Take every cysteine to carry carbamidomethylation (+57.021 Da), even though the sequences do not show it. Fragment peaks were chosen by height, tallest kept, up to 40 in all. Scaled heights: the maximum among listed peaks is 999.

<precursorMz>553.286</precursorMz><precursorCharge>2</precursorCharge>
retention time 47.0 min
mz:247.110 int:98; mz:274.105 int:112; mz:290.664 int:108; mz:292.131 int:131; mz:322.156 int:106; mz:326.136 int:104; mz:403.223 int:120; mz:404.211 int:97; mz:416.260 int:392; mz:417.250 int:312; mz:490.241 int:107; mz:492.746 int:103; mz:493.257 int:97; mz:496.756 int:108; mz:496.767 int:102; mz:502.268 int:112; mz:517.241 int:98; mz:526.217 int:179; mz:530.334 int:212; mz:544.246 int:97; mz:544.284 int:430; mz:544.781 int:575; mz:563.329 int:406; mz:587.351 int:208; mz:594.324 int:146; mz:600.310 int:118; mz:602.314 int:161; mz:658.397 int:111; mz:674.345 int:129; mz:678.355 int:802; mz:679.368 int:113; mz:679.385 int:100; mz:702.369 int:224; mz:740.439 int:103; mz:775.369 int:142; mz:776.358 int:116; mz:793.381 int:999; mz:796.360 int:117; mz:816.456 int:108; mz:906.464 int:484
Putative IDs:
* QALDDFIQR | 0.99
Chemical formula: C48H76N14O16
Calculated monoisotopic mass: 1104.5564 Da
Explained intensity: 54%
Labelled peaks: 416.260 -> y3, 526.217 -> b5-NH3, 544.284 -> parent-H2O^2+, 544.781 -> parent-H2O^2+ isotope, 563.329 -> y4, 678.355 -> y5, 775.369 -> y6-H2O, 776.358 -> y6-NH3, 793.381 -> y6, 906.464 -> y7

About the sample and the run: The sample material stems from Adineta vaga. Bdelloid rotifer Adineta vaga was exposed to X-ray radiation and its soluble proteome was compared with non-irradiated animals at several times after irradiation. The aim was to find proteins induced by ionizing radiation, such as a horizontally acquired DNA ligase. Sample details: material: whole animal soluble protein extract. The enzyme used for digestion was trypsin. Which instrument? timsTOF Pro.